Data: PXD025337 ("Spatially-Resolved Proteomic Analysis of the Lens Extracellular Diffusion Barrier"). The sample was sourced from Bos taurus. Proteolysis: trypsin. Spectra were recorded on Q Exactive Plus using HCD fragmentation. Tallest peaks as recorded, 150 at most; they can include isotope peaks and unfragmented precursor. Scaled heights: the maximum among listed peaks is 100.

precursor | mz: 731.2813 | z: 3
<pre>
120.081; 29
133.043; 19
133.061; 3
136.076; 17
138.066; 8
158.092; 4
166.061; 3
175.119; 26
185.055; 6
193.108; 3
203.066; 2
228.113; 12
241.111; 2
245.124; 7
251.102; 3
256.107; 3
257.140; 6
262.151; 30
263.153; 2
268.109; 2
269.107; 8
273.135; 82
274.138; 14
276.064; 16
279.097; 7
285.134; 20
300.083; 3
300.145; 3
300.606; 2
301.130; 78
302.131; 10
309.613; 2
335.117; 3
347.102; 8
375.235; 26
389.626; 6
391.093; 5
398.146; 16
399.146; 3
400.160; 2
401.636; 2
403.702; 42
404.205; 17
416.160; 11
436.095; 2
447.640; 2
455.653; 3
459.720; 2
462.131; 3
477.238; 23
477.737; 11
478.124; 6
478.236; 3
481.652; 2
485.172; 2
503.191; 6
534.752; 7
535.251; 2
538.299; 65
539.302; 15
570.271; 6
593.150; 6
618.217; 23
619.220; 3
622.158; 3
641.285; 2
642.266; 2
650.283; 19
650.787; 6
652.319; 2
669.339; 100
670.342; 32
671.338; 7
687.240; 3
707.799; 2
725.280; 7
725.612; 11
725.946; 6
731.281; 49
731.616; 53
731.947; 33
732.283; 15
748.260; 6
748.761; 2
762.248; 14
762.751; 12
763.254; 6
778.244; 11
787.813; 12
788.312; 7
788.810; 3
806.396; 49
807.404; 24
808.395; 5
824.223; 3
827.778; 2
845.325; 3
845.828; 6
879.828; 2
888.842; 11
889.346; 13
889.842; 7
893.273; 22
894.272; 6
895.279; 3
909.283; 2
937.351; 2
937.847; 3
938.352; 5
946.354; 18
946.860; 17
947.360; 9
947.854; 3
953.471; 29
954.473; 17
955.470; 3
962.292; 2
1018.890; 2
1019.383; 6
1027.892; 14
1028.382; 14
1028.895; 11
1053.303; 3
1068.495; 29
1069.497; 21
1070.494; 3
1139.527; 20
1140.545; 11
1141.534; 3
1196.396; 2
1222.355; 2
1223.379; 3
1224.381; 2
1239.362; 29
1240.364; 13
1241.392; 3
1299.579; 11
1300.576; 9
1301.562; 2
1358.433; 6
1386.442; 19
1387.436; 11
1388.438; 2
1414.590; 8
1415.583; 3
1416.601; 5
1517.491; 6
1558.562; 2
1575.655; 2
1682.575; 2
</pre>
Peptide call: HYDSDC[Carbamidomethyl]DC[Carbamidomethyl]ADFHMYLSR
Conf.: 99%
Could also be: nothing close
Modifications: carbamidomethylation on C6 and carbamidomethylation on C8
Monoisotopic mass: 2190.8194 Da
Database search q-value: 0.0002
Source protein: Gamma-crystallin S (CRYGS, P06504)
Protein's organism: Bos taurus
Precursor neutral mass: 2190.822 Da
Identified fragments: 669.339 y5; 273.135 a2; 301.130 b2; 538.299 y4; 731.616 p^3+ isotope; 731.281 p^3+; 806.396 y6; 403.702 y6^2+; 731.947 p^3+ 2nd isotope; 670.342 y5 isotope; 262.151 y2; 953.471 y7; 1068.495 y8; 120.081 imm. F; 1239.362 b10; 375.235 y3; 175.119 y1; 807.404 y6 isotope; 618.217 b5; 477.238 y7^2+; 893.273 b7; 1069.497 y8 isotope; 1139.527 y9; 285.134 int(FH); 1386.442 b11; 650.283 y10^2+; 133.043 imm. C(cam); 946.354 y15^2+; 136.076 imm. Y; 954.473 y7 isotope; 946.860 y15^2+ isotope; 404.205 y6^2+ isotope; 276.064 int(DC[Carbamidomethyl]); 398.146 b3-H2O; 539.302 y4 isotope; 732.283 p^3+ 3rd isotope; 1027.892 y16^2+; 274.138 a2 isotope; 762.248 b12^2+; 1240.364 b10 isotope; 889.346 y14^2+ isotope; 762.751 b12^2+ isotope; 787.813 y12^2+; 1299.579 y10; 477.737 y7^2+ isotope; 725.612 p-NH3^3+; 778.244 b6; 888.842 y14^2+; 416.160 b3; 1387.436 b11 isotope; 302.131 b2 isotope; 947.360 y15^2+ 2nd isotope; 1300.576 y10 isotope; 347.102 int(DC[Carbamidomethyl]A); 1414.590 y11; 269.107 int(HM); 725.280 p-H2O^3+; 279.097 int(YD); 788.312 y12^2+ isotope; 245.124 y2-NH3; 534.752 y8^2+; 889.842 y14^2+ 2nd isotope; 894.272 b7 isotope; 478.124 int(DSDC[Carbamidomethyl]); 257.140 int(FH-CO); 725.946 p-NH3^3+ isotope; 763.254 b12^2+ 2nd isotope; 845.828 y13^2+ isotope; 185.055 int(DS-H2O); 503.191 b4; 570.271 y9^2+; 650.787 y10^2+ isotope; 389.626 b6^2+; 1358.433 a11; 1019.383 y16-NH3^2+; 391.093 int(DC[Carbamidomethyl]D); 938.352 y15-NH3^2+ isotope; 158.092 y1-NH3; 937.847 y15-NH3^2+; 251.102 int(YD-CO); 788.810 y12^2+ 2nd isotope; 1053.303 b8; 619.220 b5 isotope; 478.236 y7^2+ 2nd isotope; 955.470 y7 2nd isotope; 1070.494 y8 2nd isotope; 845.325 y13^2+; 1415.583 y11 isotope; 947.854 y15^2+ 3rd isotope; 462.131 int(DC[Carbamidomethyl]AD); 399.146 b3-H2O isotope; 895.279 b7 2nd isotope; 436.095 int(C[Carbamidomethyl]DC[Carbamidomethyl]); 485.172 b4-H2O; 937.351 y15-H2O^2+; 400.160 int(DFH); 827.778 b13^2+; 203.066 int(DS); 707.799 y11^2+; 1388.438 b11 2nd isotope; 641.285 y10-H2O^2+; 263.153 y2 isotope; 241.111 int(HM-CO); 1018.890 y16-H2O^2+; 535.251 y8^2+ isotope; 300.606 b5-H2O^2+; 652.319 y5-NH3; 309.613 b5^2+; 879.828 y14-H2O^2+